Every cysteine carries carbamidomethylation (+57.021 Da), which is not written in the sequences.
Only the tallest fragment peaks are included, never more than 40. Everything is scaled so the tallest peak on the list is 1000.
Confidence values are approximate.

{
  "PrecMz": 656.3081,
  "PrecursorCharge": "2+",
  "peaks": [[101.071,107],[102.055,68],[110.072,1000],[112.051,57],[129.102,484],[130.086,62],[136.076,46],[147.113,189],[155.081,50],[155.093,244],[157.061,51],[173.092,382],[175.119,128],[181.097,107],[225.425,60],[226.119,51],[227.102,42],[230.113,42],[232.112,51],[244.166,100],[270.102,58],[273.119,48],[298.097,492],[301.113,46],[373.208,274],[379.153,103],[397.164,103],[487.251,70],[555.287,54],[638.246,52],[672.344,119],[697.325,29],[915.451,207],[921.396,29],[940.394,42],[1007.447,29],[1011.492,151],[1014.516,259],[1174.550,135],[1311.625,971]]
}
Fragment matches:
mz,ion
147.113,y1
373.208,y3
487.251,y4
915.451,y9
1014.516,y10
1174.550,y11
298.097,b2
397.164,b3
129.102,y1-H2O
130.086,y1-NH3
379.153,b3-H2O
921.396,b9-H2O
270.102,a2
227.102,int PE
101.071,immonium Q
102.055,immonium E
110.072,immonium H
Leading candidate: HCVGGSVQNPEK (99%)
PTMs: only the fixed ones
Theoretical neutral mass: 1310.6037 Da
Mass error: -1.6 ppm
Measured neutral mass: 1310.602 Da
Residues the ladder does not order: G4-Q8, P10-E11

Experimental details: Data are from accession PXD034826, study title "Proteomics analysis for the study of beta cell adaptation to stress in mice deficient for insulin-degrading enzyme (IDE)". Source species: Mus musculus. Peptides were generated by digestion with trypsin. Acquisition was done on timsTOF. Charge deconvolution was applied to those fragments whose charge was readable.